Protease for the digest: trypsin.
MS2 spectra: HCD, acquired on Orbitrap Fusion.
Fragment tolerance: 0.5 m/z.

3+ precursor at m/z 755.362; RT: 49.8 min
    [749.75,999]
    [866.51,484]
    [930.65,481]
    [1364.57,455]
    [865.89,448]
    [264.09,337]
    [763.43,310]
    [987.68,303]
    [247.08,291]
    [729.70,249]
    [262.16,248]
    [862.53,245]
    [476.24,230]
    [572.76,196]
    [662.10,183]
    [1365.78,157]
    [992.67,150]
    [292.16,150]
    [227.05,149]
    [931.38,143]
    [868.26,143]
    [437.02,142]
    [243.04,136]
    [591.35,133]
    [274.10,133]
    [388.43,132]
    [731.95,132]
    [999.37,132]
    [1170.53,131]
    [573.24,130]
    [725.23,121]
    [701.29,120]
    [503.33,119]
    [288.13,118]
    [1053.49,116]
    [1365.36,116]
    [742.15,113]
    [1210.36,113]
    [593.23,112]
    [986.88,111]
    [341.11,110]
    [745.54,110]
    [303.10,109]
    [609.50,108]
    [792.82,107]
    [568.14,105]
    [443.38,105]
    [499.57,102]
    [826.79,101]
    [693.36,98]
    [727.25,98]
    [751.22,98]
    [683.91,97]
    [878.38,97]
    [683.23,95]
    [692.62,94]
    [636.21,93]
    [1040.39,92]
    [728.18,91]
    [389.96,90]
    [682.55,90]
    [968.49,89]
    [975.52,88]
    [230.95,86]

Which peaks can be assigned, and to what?
262.16: y(2), 476.24: y(4), 862.53: y(8), 975.52: y(9), 1364.57: y(12), 683.23: y(12)^2+, 865.89: y(16)^2+, 930.65: y(17)^2+, 986.88: y(18)^2+, 292.16: b(2), 499.57: b(9)^2+, 274.10: b(2)-H2O, 264.09: a(2), 573.24: y(5)-H2O or b(5)-H2O, 591.35: y(5) or b(5), 662.10: y(6) or b(6), 751.22: y(13)^2+ or b(13)^2+, 763.43: y(7) or b(7), 749.75: precursor-H2O^3+

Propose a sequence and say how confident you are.
QYIEGATHPEYIVTADDVDK
Confidence: 0.99
Also possible: -

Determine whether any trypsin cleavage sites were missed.
No missed cleavages.

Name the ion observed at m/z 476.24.
Identity of m/z 476.24: y(4) - the last 4 residues (DVDK), charge 1+.